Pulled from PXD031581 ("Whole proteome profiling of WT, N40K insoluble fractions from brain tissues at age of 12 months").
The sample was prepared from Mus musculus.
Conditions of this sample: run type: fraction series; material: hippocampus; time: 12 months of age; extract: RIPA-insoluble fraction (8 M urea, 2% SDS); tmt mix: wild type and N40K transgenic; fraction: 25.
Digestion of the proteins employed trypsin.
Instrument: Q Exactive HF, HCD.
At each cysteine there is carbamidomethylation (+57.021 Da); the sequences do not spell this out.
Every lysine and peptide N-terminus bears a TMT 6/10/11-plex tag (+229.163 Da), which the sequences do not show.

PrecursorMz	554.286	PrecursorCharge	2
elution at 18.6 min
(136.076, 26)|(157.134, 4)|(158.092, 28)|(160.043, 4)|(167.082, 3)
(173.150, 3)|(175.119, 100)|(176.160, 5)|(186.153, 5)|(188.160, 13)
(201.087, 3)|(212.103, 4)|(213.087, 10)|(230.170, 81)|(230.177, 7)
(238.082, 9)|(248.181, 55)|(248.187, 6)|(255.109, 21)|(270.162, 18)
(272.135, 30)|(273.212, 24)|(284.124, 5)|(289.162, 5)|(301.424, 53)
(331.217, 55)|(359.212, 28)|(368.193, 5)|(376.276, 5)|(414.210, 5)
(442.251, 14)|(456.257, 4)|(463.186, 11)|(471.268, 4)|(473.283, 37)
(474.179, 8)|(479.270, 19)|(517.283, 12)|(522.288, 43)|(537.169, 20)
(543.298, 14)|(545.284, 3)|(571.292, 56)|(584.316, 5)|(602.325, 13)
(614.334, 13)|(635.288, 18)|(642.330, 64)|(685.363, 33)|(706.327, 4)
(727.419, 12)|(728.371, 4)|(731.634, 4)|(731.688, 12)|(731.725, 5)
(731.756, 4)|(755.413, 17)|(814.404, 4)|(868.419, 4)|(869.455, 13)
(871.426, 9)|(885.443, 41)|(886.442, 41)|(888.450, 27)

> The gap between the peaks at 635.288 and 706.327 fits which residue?
Peak-to-peak difference 71.039; matches alanine (A), residue mass 71.037.

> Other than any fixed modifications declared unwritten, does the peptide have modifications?
Yep: oxidation on M2.

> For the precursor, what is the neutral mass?
First m/z − 1.00728, then × 2: 1106.557 Da.

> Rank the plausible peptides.
EM[Oxidation]EALNR
Confidence: 99%

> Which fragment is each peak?
- 175.119: y1+
- 289.162: y2+
- 473.283: y4+
- 602.325: y5+
- 359.212: b1+
- 635.288: b3+
- 706.327: b4+
- 158.092: y1-NH3+
- 272.135: y2-NH3+
- 456.257: y4-NH3+
- 584.316: y5-H2O+
- 685.363: y6-CH4SO+
- 442.251: b2-CH4SO+
- 571.292: b3-CH4SO+
- 642.330: b4-CH4SO+
- 755.413: b5-CH4SO+
- 869.455: b6-CH4SO+
- 331.217: a1+
- 522.288: parent-CH4SO++
- 545.284: parent-H2O++
- 230.170: cleaved tag

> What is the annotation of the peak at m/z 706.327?
The peak at m/z 706.327 comes from b4+, that is, the first 4 residues (EMEA), charge 1+.

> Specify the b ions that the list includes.
b1, b3 and b4.